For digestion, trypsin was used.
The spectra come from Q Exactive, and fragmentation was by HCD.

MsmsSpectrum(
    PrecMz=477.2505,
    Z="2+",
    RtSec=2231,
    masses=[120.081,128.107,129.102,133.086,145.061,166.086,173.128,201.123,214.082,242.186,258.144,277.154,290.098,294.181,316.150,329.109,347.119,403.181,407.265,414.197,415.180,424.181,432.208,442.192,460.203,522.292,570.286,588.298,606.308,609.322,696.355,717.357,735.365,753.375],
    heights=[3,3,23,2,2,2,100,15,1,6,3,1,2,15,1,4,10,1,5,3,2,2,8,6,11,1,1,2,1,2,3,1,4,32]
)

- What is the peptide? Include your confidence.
  SLGSSDLKF [99%]

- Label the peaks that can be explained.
  120.08 -> imm(F), 145.06 -> internal GS, 166.09 -> y1, 173.13 -> a2, 201.12 -> b2, 242.19 -> internal LK, 258.14 -> b3, 277.15 -> y2-NH3, 290.10 -> internal SSD, 294.18 -> y2, 316.15 -> internal SDL, 347.12 -> internal GSSD, 403.18 -> internal SSDL, 407.27 -> y3, 414.20 -> b5-H2O, 432.21 -> b5, 522.29 -> y4, 609.32 -> y5, 696.36 -> y6, 735.37 -> y7-H2O, 753.38 -> y7

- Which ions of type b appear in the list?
  b2, b3 and b5.

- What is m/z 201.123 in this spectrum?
  The annotation at m/z 201.123 is b2, which stands for the first 2 residues (SL), charge 1+.

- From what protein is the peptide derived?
  3-hydroxyisobutyryl-CoA hydrolase, mitochondrial (HIBCH, Q6NVY1), residues 378 to 386.